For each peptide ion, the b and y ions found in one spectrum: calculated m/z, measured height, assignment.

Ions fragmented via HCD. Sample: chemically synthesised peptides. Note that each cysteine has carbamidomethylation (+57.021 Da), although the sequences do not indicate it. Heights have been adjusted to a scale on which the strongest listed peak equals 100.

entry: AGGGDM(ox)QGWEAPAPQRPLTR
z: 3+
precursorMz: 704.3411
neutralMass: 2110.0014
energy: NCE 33
129.066 (10) <b(2)>
175.119 (19) <y(1)>
186.087 (5) <b(3)>
358.136 (8) <b(5)>
434.262 (12) <y(7) 2+>
469.780 (3) <y(8) 2+>
486.303 (9) <y(4)>
505.171 (4) <b(6)>
518.307 (49) <y(9) 2+>
553.825 (71) <y(10) 2+>
618.346 (51) <y(11) 2+>
711.386 (40) <y(12) 2+>
739.897 (100) <y(13) 2+>
803.926 (37) <y(14) 2+>
877.444 (19) <y(15) 2+>
934.957 (4) <y(16) 2+>

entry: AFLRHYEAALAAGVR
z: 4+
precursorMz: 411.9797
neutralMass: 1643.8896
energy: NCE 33
175.119 (38) <y(1)>
201.627 (3) <y(4) 2+>
219.113 (7) <b(2)>
274.187 (8) <y(2)>
313.182 (2) <b(5) 2+>
331.209 (56) <y(3)>
394.714 (8) <b(6) 2+>
402.246 (62) <y(4)>
429.246 (2) <y(9) 2+>
459.235 (62) <b(7) 2+>
473.283 (23) <y(5)>
488.298 (4) <b(4)>
494.754 (100) <b(8) 2+>
510.777 (11) <y(10) 2+>
530.272 (49) <b(9) 2+>
586.814 (3) <b(10) 2+>
625.357 (18) <b(5)>
686.362 (3) <b(13) 2+>
788.420 (4) <b(6)>
917.463 (6) <b(7)>
988.500 (5) <b(8)>
1059.537 (13) <b(9)>

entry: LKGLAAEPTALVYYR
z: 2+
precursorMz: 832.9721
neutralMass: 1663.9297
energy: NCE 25
175.119 (5) <y(1)>
242.186 (19) <b(2)>
299.208 (6) <b(3)>
338.182 (3) <y(2)>
412.292 (9) <b(4)>
483.329 (18) <b(5)>
501.246 (8) <y(3)>
554.366 (16) <b(6)>
600.314 (5) <y(4)>
683.409 (44) <b(7)>
712.383 (2) <y(13) 2+>
713.398 (3) <y(5)>
776.430 (20) <y(14) 2+>
784.435 (2) <y(6)>
885.483 (3) <y(7)>
982.536 (100) <y(8)>
1065.630 (2) <b(11)>
1111.578 (33) <y(9)>
1164.699 (4) <b(12)>
1182.615 (45) <y(10)>
1253.652 (42) <y(11)>
1327.762 (3) <b(13)>
1366.737 (6) <y(12)>
1423.758 (39) <y(13)>
1490.825 (1) <b(14)>

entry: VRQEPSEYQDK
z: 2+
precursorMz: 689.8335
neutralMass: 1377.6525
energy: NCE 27
147.113 (52) <y(1)>
256.177 (15) <b(2)>
262.140 (78) <y(2)>
384.235 (5) <b(3)>
390.198 (21) <y(3)>
413.706 (8) <b(7) 2+>
495.238 (10) <b(8) 2+>
513.278 (79) <b(4)>
553.262 (62) <y(4)>
559.267 (7) <b(9) 2+>
610.331 (6) <b(5)>
616.781 (13) <b(10) 2+>
640.299 (8) <y(10) 2+>
682.304 (7) <y(5)>
697.363 (16) <b(6)>
769.336 (4) <y(6)>
826.405 (100) <b(7)>
866.389 (63) <y(7)>
989.469 (60) <b(8)>
995.432 (5) <y(8)>
1117.527 (70) <b(9)>
1123.490 (14) <y(9)>
1232.554 (89) <b(10)>

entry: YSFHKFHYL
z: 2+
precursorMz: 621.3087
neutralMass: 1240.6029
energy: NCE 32
251.103 (54) <b(2)>
295.165 (100) <y(2)>
422.727 (71) <y(6) 2+>
432.224 (29) <y(3)>
474.230 (44) <b(7) 2+>
496.261 (39) <y(7) 2+>
539.777 (48) <y(8) 2+>
555.761 (64) <b(8) 2+>
579.293 (29) <y(4)>
663.325 (32) <b(5)>
707.388 (61) <y(5)>
810.393 (33) <b(6)>
844.446 (62) <y(6)>
947.452 (36) <b(7)>
1078.547 (19) <y(8)>

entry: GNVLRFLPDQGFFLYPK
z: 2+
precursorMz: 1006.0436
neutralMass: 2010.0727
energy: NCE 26
136.074 (11) <imm Y>
147.113 (13) <y(1)>
244.166 (100) <y(2)>
407.229 (25) <y(3)>
599.322 (8) <b(11) 2+>
667.381 (4) <y(5)>
672.857 (17) <b(12) 2+>
687.394 (5) <b(6)>
746.391 (37) <b(13) 2+>
800.478 (28) <b(7)>
802.933 (12) <b(14) 2+>
884.464 (8) <b(15) 2+>
999.530 (16) <y(8)>
1012.557 (30) <b(9)>
1140.616 (8) <b(10)>
1211.609 (16) <y(10)>
1344.706 (11) <b(12)>
1491.774 (12) <b(13)>
1604.858 (22) <b(14)>
1740.947 (7) <y(14)>
1767.922 (56) <b(15)>

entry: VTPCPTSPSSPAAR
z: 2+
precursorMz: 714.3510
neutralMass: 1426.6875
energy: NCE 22
175.119 (1) <y(1)>
201.123 (2) <b(2)>
386.701 (1) <y(8) 2+>
414.246 (1) <y(4)>
458.207 (2) <b(4)>
485.751 (1) <y(10) 2+>
501.278 (1) <y(5)>
555.260 (1) <b(5)>
565.767 (1) <y(11) 2+>
588.310 (1) <y(6)>
614.293 (100) <y(12) 2+>
656.307 (1) <b(6)>
664.817 (3) <y(13) 2+>
685.363 (3) <y(7)>
743.339 (1) <b(7)>
772.395 (1) <y(8)>
873.442 (1) <y(9)>
927.424 (1) <b(9)>
970.495 (8) <y(10)>
1014.456 (1) <b(10)>
1130.526 (1) <y(11)>
1227.579 (2) <y(12)>
1253.583 (1) <b(13)>

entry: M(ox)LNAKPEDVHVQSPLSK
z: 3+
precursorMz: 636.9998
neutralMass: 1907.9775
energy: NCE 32
147.113 (33) <y(1)>
234.145 (55) <y(2)>
261.127 (39) <b(2)>
347.229 (4) <y(3)>
375.170 (25) <b(3)>
444.282 (32) <y(4)>
446.207 (28) <b(4)>
448.253 (64) <y(8) 2+>
458.216 (5) <b(8) 2+>
497.788 (100) <y(9) 2+>
507.750 (2) <b(9) 2+>
531.314 (30) <y(5)>
555.301 (7) <y(10) 2+>
574.302 (8) <b(5)>
576.279 (40) <b(10) 2+>
619.822 (2) <y(11) 2+>
625.814 (12) <b(11) 2+>
659.372 (51) <y(6)>
668.349 (92) <y(12) 2+>
689.843 (12) <b(12) 2+>
732.396 (25) <y(13) 2+>
733.359 (25) <b(13) 2+>
758.441 (71) <y(7)>
767.915 (17) <y(14) 2+>
781.885 (3) <b(14) 2+>
800.397 (5) <b(7)>
824.936 (32) <y(15) 2+>
838.427 (13) <b(15) 2+>
881.478 (3) <y(16) 2+>
895.500 (21) <y(8)>
915.424 (46) <b(8)>
994.568 (4) <y(9)>
1014.492 (24) <b(9)>
1109.595 (3) <y(10)>
1151.551 (2) <b(10)>
1250.620 (3) <b(11)>
1335.690 (23) <y(12)>

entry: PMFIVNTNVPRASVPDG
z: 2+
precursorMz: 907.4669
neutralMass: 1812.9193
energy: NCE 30
191.066 (1) <y(2)>
229.101 (63) <b(2)>
288.119 (58) <y(3)>
376.169 (100) <b(3)>
387.187 (3) <y(4)>
489.253 (41) <b(4)>
588.321 (15) <b(5)>
701.358 (3) <y(7)>
702.364 (5) <b(6)>
714.377 (4) <b(13) 2+>
798.410 (53) <y(8)>
803.412 (4) <b(7)>
897.479 (11) <y(9)>
917.455 (3) <b(8)>
1011.522 (21) <y(10)>
1016.523 (4) <b(9)>
1112.569 (24) <y(11)>
1113.576 (8) <b(10)>
1226.612 (65) <y(12)>
1325.681 (50) <y(13)>
1427.746 (3) <b(13)>
1438.765 (16) <y(14)>
1526.815 (14) <b(14)>
1585.833 (10) <y(15)>

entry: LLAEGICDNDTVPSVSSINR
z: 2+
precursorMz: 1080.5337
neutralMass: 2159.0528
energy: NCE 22
175.119 (2) <y(1)>
227.175 (1) <b(2)>
289.162 (4) <y(2)>
298.213 (1) <b(3)>
402.246 (1) <y(3)>
427.255 (2) <b(4)>
484.277 (3) <b(5)>
489.278 (4) <y(4)>
576.310 (18) <y(5)>
597.361 (6) <b(6)>
675.378 (2) <y(6)>
757.391 (2) <b(7)>
762.410 (2) <y(7)>
838.899 (1) <y(15) 2+>
859.463 (100) <y(8)>
867.410 (3) <y(16) 2+>
872.418 (2) <b(8)>
931.931 (6) <y(17) 2+>
958.532 (6) <y(9)>
967.450 (11) <y(18) 2+>
986.461 (1) <b(9)>
1059.579 (4) <y(10)>
1101.488 (3) <b(10)>
1174.606 (3) <y(11)>
1202.536 (4) <b(11)>
1288.649 (3) <y(12)>
1301.604 (33) <b(12)>
1398.657 (1) <b(13)>
1403.676 (4) <y(13)>
1485.689 (1) <b(14)>
1563.707 (11) <y(14)>
1584.757 (4) <b(15)>
1671.789 (1) <b(16)>
1676.791 (1) <y(15)>
1733.812 (4) <y(16)>
1862.855 (1) <y(17)>
1871.906 (2) <b(18)>
1985.948 (1) <b(19)>

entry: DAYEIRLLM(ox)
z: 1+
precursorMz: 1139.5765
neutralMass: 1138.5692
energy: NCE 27
166.053 (2) <y(1)>
350.135 (4) <b(3)>
392.221 (3) <y(3)>
479.177 (19) <b(4)>
548.323 (3) <y(4)>
592.261 (11) <b(5)>
661.407 (60) <y(5)>
748.362 (29) <b(6)>
790.449 (2) <y(6)>
861.446 (11) <b(7)>
953.512 (3) <y(7)>
974.531 (70) <b(8)>
1024.550 (100) <y(8)>

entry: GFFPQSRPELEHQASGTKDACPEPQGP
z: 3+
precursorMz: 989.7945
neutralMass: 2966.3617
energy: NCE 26
116.071 (7) <y(1)>
173.092 (23) <y(2)>
205.097 (8) <b(2)>
398.203 (100) <y(4)>
624.299 (19) <y(6)>
672.298 (7) <y(13) 2+>
713.349 (17) <b(12) 2+>
777.378 (21) <b(13) 2+>
812.897 (15) <b(14) 2+>
820.410 (7) <b(7)>
1057.009 (9) <b(19) 2+>
1172.542 (11) <b(21) 2+>
1285.590 (47) <b(23) 2+>
1288.632 (16) <b(11)>
1308.609 (7) <y(24) 2+>
1343.590 (9) <y(13)>

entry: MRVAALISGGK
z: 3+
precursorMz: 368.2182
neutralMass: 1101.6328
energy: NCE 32
131.081 (1) <y(3) 2+>
147.113 (43) <y(1)>
174.598 (2) <y(4) 2+>
204.134 (30) <y(2)>
229.631 (1) <b(4) 2+>
231.140 (1) <y(5) 2+>
261.156 (41) <y(3)>
265.149 (1) <b(5) 2+>
288.149 (10) <b(2)>
348.188 (100) <y(4)>
387.217 (7) <b(3)>
458.254 (26) <b(4)>
461.272 (29) <y(5)>
486.303 (1) <y(10) 2+>
529.292 (86) <b(5)>
574.356 (4) <y(6)>
642.376 (56) <b(6)>
645.393 (1) <y(7)>
755.460 (1) <b(7)>